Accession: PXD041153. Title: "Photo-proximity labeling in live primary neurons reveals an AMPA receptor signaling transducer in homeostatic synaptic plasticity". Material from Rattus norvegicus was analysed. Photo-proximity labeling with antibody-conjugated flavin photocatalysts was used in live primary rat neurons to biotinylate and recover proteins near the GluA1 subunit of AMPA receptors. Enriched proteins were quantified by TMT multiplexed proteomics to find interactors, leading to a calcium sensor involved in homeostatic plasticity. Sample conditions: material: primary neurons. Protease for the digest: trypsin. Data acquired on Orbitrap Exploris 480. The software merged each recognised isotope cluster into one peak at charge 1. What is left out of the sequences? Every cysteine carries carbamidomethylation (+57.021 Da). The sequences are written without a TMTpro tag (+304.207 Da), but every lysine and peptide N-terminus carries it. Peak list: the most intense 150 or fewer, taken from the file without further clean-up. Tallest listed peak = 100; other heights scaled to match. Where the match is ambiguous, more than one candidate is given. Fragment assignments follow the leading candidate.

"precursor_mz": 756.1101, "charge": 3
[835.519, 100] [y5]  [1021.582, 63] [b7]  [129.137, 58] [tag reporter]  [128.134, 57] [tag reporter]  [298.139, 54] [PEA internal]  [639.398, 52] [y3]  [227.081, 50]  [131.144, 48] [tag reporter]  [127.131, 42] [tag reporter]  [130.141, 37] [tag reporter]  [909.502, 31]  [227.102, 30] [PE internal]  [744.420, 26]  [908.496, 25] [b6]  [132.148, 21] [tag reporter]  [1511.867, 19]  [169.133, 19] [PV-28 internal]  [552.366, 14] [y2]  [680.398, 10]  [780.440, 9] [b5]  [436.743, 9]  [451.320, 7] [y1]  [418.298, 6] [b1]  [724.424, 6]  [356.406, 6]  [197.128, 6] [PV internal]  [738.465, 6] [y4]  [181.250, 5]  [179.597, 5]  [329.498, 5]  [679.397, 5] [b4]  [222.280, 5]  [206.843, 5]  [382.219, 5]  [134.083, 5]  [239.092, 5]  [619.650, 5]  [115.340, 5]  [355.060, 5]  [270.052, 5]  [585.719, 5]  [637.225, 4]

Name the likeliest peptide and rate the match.
1. LSSSTQLPEALPVSTK - 0.99